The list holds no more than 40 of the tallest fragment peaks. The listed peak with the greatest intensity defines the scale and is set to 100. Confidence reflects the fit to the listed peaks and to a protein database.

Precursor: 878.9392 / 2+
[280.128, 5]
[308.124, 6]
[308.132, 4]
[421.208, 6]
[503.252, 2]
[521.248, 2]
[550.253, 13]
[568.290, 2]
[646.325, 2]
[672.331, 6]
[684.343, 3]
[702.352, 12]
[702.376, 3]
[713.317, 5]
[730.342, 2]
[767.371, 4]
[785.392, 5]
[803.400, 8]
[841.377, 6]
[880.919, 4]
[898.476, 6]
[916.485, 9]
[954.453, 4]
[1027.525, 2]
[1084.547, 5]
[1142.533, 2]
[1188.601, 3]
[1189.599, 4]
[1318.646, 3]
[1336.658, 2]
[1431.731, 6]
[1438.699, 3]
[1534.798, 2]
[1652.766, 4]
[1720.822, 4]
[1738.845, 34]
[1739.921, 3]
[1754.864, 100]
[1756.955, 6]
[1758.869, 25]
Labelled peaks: 702.35 (y(6)), 803.40 (y(7)), 916.49 (y(8)), 1336.66 (y(11)), 308.12 (b(2)), 421.21 (b(3)), 550.25 (b(4)), 713.32 (b(5)), 841.38 (b(6)), 954.45 (b(7)), 684.34 (y(6)-H2O), 785.39 (y(7)-H2O), 898.48 (y(8)-H2O), 1027.53 (y(9)-NH3), 1189.60 (y(10)-H2O), 1318.65 (y(11)-H2O), 1431.73 (y(12)-H2O), 280.13 (a(2))
Putative peptide: [Carbamidomethyl]-SYIEYQLTPTNTNR, probability 75%

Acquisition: The sample comes from Mus musculus. Conditions of this sample: material: bone marrow myeloma cells; treatment: immunoprecipitation with anti-YBX1 antibody; extract: YBX1 immunoprecipitate, in-gel trypsin digest. Peptides were generated by digestion with trypsin. Recorded with CID fragmentation (instrument: Q Exactive HF).